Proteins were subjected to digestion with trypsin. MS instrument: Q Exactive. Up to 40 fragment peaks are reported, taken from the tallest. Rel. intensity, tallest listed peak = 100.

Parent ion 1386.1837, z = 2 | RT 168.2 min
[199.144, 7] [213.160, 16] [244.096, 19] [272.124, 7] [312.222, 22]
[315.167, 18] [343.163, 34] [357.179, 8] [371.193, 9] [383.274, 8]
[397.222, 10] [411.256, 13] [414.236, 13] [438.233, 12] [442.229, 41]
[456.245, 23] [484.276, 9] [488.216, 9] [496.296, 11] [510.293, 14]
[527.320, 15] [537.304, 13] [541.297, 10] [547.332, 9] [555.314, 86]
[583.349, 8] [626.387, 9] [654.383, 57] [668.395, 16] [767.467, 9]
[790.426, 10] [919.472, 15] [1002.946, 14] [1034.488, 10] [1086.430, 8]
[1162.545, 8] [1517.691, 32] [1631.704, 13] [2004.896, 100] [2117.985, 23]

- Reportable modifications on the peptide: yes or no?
  The answer is no.

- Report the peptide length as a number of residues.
  Residues: 25.

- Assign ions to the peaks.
  m/z 547.332: y5
m/z 790.426: y7
m/z 919.472: y8
m/z 1034.488: y9
m/z 1162.545: y10
m/z 1517.691: y13
m/z 2004.896: y17
m/z 1002.946: y17^2
m/z 2117.985: y18
m/z 244.096: b3
m/z 343.163: b4
m/z 442.229: b5
m/z 555.314: b6
m/z 654.383: b7
m/z 767.467: b8
m/z 537.304: b6-H2O
m/z 315.167: a4
m/z 414.236: a5
m/z 527.320: a6
m/z 626.387: a7
m/z 199.144: int(VV)
m/z 213.160: int(VL)
m/z 272.124: int(GDV)
m/z 371.193: int(GDVV)
m/z 488.216: int(PFEN)

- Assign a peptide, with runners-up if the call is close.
  AGDVVLVIPFENPEEQDEGWLMGVK (confidence 99%)

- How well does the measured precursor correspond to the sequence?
  Expected m/z 1386.1835; deviation +0.2 ppm.

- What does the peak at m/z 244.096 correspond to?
  The ion observed at m/z 244.096 is b3. It represents the first 3 residues (AGD), charge 1+.

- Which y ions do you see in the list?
  y5, y7, y8, y9, y10, y13, y17 and y18.